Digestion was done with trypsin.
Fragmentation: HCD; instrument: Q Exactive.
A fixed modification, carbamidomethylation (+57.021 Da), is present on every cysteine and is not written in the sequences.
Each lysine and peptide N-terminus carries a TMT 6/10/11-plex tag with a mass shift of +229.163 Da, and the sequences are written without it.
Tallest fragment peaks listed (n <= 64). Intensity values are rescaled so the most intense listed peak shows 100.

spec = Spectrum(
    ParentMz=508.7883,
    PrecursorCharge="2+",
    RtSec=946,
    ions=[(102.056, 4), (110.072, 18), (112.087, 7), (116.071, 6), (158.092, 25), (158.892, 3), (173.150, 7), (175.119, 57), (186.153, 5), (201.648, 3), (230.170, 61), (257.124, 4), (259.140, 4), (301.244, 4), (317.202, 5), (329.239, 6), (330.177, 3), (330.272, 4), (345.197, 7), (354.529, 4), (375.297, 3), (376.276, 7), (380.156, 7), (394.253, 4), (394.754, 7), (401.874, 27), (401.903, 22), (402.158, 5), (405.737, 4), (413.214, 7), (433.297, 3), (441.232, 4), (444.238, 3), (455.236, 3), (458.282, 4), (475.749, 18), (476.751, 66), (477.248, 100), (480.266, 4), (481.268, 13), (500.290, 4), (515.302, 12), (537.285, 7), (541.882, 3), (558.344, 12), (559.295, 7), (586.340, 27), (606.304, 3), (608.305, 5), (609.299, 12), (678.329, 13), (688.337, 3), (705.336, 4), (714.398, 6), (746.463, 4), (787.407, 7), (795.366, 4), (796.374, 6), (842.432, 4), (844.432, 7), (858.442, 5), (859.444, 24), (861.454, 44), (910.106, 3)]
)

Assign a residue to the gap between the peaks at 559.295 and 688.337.
Measured gap 129.042 versus residue mass 129.043: a match to glutamate (E).

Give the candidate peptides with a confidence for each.
VEGAQQR (prob. 95%)

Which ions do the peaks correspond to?
E immonium (102.056), R-NH3 immonium (112.087), y1-NH3 (158.092), y1 (175.119), tag ion (230.170), a1 (301.244), b1 (329.239), b2 (458.282), b3 (515.302), a4 (558.344), y5 (559.295), b4 (586.340), y6 (688.337), b5 (714.398)